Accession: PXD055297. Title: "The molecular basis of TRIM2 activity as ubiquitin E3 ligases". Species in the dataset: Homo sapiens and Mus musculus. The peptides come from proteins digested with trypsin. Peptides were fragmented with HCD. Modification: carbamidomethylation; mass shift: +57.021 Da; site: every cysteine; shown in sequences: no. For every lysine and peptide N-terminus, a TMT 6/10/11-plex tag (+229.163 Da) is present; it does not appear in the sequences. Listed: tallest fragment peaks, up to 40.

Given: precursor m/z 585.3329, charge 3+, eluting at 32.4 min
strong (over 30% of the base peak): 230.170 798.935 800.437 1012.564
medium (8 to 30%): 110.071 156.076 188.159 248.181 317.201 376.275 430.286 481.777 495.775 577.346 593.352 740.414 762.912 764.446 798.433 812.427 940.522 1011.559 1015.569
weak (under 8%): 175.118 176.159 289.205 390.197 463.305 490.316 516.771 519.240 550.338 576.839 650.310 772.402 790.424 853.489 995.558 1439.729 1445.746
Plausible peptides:
1) CENKPGSFK | 90%
Mods: only the fixed ones
Elemental formula: C69[13C]12H131N16[15N]3O21S
Matched intensity: 31%
Precursor neutral mass: 1752.977 Da
Order taken from the database: N3-K4, P5-F8
Peak annotations: 230.170 -> tag ion, 764.446 -> y5, 376.275 -> y1, 495.775 -> b4^2, 593.352 -> y3-NH3, 519.240 -> b2, 390.197 -> b1